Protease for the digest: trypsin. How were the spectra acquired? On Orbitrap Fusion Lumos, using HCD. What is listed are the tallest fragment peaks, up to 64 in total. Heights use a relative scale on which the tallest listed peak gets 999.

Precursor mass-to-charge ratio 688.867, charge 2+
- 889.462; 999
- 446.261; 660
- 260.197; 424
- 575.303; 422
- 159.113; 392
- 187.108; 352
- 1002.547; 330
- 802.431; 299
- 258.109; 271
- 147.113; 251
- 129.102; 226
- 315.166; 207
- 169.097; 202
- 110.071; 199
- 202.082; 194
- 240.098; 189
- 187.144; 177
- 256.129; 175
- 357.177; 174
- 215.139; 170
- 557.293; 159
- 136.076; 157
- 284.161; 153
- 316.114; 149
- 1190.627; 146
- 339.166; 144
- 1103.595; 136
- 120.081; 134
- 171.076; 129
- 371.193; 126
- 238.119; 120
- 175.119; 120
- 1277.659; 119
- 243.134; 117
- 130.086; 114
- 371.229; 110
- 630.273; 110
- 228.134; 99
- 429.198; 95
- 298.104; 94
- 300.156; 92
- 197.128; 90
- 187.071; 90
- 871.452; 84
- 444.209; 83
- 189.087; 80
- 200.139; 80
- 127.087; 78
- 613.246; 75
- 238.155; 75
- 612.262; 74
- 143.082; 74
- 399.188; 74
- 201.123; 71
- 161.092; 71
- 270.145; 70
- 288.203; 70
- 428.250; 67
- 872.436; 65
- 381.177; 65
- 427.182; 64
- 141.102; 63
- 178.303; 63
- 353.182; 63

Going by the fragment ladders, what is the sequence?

The precursor ion (m/z 688.867, charge 2+) has a neutral mass of 1375.719 Da.

y series, read from the C-terminus, beginning at water plus a proton (19.018):
y1 147.113: +128.095 = K
y2 260.197: +113.084 = L/I
y? 446.261: +186.064 = maybe W, or A + D, or E + G; order not shown
y? 889.462: +443.201 = a stretch that the mass alone does not identify
y? 1002.547: +113.085 = L/I
y? 1103.595: +101.048 = T
y? 1190.627: +87.032 = S
y? 1277.659: +87.032 = S
Remainder from the last y ion to MH+: 99.07 = V

From the N-terminus, the b series, with one proton (1.007) as its origin:
b2 187.108: +186.101 = maybe S + V; order not shown
b? 575.303: +388.195 = a stretch that the mass alone does not identify
b? 802.431: +227.128 = maybe A + R, or L/I + N, or Q + V; order not shown

Across the two ladders, b 575.303 to the complement of y 889.462: 87.03 = S
Across the two ladders, b 802.431 to the complement of y 446.261: 129.04 = E

Reading, N- to C-terminus: VSSTLS<227.128>E<186.064>LK (unresolved stretches are given as masses). Read L as L or I.

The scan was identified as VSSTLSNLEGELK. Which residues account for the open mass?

- NL: calculated 227.127, observed 227.128
- GE: calculated 186.064, observed 186.064
Its calculated mass is 1375.719 Da, and the precursor gives 1375.719.

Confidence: 99%
Peak labels:
y1 147.113
y2 260.197
y4 446.261
y8 889.462
y9 1002.547
y10 1103.595
y11 1190.627
y12 1277.659
b2 187.108
b6 575.303
b8 802.431
y1-H2O 129.102
y1-NH3 130.086
y3-H2O 371.229
y4-H2O 428.250
y8-H2O 871.452
y8-NH3 872.436
b2-H2O 169.097
b3-H2O 256.129
b4-H2O 357.177
b6-H2O 557.293
a2 159.113
internal ST-CO 161.092
internal ST-H2O 171.076
internal EG 187.071
internal TL-CO 187.144
internal ST 189.087
internal TL-H2O 197.128
internal NL-CO 200.139
internal LS 201.123
internal SN 202.082
internal TL 215.139
internal NL 228.134
internal LE 243.134
internal EGE-H2O 298.104
internal LEG 300.156
internal LSN 315.166
internal EGE 316.114
internal LEGE 429.198
internal SNLE 444.209